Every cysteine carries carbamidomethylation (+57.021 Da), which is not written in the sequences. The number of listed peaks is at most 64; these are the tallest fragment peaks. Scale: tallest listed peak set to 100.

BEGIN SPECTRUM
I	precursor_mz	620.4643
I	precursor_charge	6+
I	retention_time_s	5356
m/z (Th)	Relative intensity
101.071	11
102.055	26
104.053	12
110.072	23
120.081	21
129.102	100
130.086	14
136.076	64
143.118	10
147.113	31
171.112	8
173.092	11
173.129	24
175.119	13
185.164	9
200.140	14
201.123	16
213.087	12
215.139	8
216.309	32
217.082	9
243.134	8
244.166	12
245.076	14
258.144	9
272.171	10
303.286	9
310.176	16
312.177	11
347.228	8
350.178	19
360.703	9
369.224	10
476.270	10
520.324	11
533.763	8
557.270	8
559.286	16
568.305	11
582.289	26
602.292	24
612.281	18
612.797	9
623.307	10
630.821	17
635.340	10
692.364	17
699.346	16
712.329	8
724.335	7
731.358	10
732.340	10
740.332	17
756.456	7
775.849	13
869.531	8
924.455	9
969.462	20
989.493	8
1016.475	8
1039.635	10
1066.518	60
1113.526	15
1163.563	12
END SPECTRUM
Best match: VAKPDLVHQEAVDKEESYESSGEHESLTM[+15.9949]ESLK (90%)
Precursor error: +1.6 ppm
Share of listed intensity explained: 34%
Bonds covered: 7 of 32
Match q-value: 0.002
Taxon: Homo sapiens
Peak annotations: [(147.113, "y1"), (347.228, "y3"), (476.270, "y4"), (623.307, "y5"), (732.340, "y13(2+)"), (775.849, "y14(2+)"), (171.112, "b2"), (129.102, "y1-H2O"), (130.086, "y1-NH3"), (143.118, "a2"), (101.071, "immonium Q"), (102.055, "immonium E"), (104.053, "immonium M"), (110.072, "immonium H"), (136.076, "immonium Y")]
Probable co-eluting peptide: VKQDMPPPGGYGPIDYK (3+), giving y2 310.176, b5 602.292, y5 635.340, y6 692.364, b6 699.346, y9 969.462, y10 1066.518, y11 1163.563

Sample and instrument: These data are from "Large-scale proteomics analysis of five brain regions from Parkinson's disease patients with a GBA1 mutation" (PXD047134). The biological source of the sample is Homo sapiens. Conditions of this sample: material: brain tissue; clinical group: idiopathic Parkinson's disease. enzyme=trypsin. The instrument was Q Exactive HF, and the fragmentation method was HCD.